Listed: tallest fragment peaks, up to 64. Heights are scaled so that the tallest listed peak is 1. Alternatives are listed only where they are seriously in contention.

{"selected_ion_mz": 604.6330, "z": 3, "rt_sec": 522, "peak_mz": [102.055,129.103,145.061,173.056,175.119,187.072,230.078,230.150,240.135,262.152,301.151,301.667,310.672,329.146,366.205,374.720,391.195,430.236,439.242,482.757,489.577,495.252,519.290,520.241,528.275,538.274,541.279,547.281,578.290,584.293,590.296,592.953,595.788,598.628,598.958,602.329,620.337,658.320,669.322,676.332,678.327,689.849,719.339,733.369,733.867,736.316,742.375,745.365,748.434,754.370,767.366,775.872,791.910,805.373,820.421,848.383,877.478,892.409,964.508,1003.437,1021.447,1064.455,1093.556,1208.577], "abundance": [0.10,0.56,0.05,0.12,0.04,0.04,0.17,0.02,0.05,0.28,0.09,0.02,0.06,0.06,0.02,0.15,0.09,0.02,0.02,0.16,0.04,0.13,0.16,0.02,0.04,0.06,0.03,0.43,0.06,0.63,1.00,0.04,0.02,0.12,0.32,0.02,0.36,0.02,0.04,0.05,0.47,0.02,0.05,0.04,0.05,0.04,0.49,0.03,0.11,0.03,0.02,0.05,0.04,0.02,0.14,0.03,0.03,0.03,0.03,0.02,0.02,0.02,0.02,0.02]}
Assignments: 102.055 -> imm. E | 145.061 -> a1 | 173.056 -> b1 | 175.119 -> y1 | 230.078 -> b2 | 230.150 -> int(KT) | 262.152 -> y2 | 301.151 -> a3 | 301.667 -> y5-H2O²⁺ | 310.672 -> y5²⁺ | 329.146 -> b3 | 366.205 -> y6-NH3²⁺ | 374.720 -> y6²⁺ | 391.195 -> y3 | 430.236 -> y7-H2O²⁺ | 439.242 -> y7²⁺ | 482.757 -> y8²⁺ | 495.252 -> y12³⁺ | 519.290 -> y4 | 520.241 -> int(KFDE) | 528.275 -> y13³⁺ | 538.274 -> y9-H2O²⁺ | 547.281 -> y9²⁺ | 595.788 -> y10-H2O²⁺ | 598.628 -> prec-H2O³⁺ | 598.958 -> prec-NH3³⁺ | 602.329 -> y5-H2O | 620.337 -> y5 | 669.322 -> y11-H2O²⁺ | 678.327 -> y11²⁺ | 719.339 -> b6 | 733.369 -> y12-H2O²⁺ | 733.867 -> y12-NH3²⁺ | 742.375 -> y12²⁺ | 748.434 -> y6 | 767.366 -> b13-NH3²⁺ | 775.872 -> b13²⁺ | 791.910 -> y13²⁺ | 820.421 -> y14²⁺ | 848.383 -> b7 | 877.478 -> y7 | 964.508 -> y8 | 1064.455 -> b9 | 1093.556 -> y9 | 1208.577 -> y10
Suggested sequence: [+43.0058]-EGVKFDESEKTKESR
How sure: 99%
Close rivals: none found
PTMs: carbamylation on the N-terminus
Calculated mass: 1810.8697 Da
Cleavages seen: 14 of 14
Protein: Endoplasmin (HSP90B1, P14625)
Taxon: Homo sapiens
Observed mass: 1810.877 Da
Stretches of unproven order: none

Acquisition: Species of origin: Homo sapiens. Recorded for this sample: clinical group: histologically normal; time: fetal; material: ovary; extract: basic reversed-phase peptide fractionation; method: basic reversed-phase fractionation, LTQ Orbitrap Velos; fraction: 08. The proteins had been digested by trypsin. Tandem mass spectra were obtained by HCD.